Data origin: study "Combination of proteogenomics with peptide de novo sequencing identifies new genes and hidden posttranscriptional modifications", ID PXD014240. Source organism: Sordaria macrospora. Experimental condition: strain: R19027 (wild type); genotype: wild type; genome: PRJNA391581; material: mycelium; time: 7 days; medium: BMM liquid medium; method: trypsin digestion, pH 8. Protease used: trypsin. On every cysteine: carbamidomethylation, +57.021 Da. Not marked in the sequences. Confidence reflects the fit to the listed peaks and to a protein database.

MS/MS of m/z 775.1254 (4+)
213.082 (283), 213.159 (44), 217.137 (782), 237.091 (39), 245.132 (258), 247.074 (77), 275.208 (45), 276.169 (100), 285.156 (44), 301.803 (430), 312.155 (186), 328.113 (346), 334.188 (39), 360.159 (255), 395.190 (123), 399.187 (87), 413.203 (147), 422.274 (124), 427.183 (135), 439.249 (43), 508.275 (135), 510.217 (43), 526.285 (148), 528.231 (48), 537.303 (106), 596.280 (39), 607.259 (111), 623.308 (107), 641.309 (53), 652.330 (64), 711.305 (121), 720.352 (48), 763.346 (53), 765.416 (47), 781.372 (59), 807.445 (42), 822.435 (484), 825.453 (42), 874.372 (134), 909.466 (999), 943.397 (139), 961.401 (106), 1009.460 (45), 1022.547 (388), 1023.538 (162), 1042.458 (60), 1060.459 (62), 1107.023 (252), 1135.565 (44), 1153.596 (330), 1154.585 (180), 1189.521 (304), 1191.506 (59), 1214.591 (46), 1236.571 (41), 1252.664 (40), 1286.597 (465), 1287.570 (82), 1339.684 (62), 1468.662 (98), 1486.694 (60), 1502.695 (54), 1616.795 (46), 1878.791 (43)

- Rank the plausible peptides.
  LMDPDVTIPVHFDDYSVMLSGLDDFKK
Confidence in the match: 99%

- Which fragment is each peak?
  y2	275.208
y3	422.274
y4	537.303
y5	652.330
y6	765.416
y7	822.435
y8	909.466
y9	1022.547
y10	1153.596
y11	1252.664
y12	1339.684
y19++	1107.023
b2	245.132
b3	360.159
b22-H2O++	1214.591
a2	217.137
int MD	247.074
int FK	276.169
int PDV	312.155
int DPD	328.113
int PVH	334.188
int PDVT	413.203
int DPDV	427.183
int PDVTI	526.285
int PVHFD	596.280
int PVHFDD	711.305

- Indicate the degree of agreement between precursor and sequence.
  Referenced to the computed m/z of 775.1279, the error is -3.2 ppm.

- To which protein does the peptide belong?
  Metallo-beta-lactamase domain-containing protein (SMACR_08785, A0A8S8ZPD6), residues 304 to 330.

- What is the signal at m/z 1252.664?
  Peak at m/z 1252.664, assigned y11: the last 11 residues (VMLSGLDDFKK), charge 1+.

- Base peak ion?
  The ion at m/z 909.466 is y8, corresponding to the last 8 residues (SGLDDFKK), charge 1+.